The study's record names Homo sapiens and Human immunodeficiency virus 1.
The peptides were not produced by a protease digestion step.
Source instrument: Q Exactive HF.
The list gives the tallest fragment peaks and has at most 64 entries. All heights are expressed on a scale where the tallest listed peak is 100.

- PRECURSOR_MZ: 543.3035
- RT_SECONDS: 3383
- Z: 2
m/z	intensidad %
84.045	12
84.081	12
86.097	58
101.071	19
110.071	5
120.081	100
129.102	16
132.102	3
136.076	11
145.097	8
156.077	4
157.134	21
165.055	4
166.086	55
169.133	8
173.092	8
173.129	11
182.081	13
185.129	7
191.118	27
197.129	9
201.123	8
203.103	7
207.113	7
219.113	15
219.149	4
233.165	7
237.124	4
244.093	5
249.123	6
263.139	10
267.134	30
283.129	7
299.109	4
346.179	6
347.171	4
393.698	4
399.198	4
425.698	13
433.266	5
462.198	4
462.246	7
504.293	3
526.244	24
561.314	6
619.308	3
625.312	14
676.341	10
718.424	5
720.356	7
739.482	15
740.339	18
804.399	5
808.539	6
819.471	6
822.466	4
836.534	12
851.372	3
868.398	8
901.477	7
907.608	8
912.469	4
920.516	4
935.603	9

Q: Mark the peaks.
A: 86.097: imm(L/I), 120.081: imm(F), 136.076: imm(Y), 157.134: a2, 166.086: y1, 185.129: b2, 203.103: TT internal, 249.123: y2-H2O, 267.134: y2, 504.293: b4, 718.424: b6, 819.471: b7, 901.477: y7, 920.516: b8

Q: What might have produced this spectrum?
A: AIYRITTTF
How sure: high
Could also be: none
Probably mixed in: FAQDVGRM(ox)F, 2+, precursor 543.76. Ions: 219.113: b2, 347.171: b3, 462.198: b4, 526.244: y4, 625.312: y5, 740.339: y6, 868.398: y7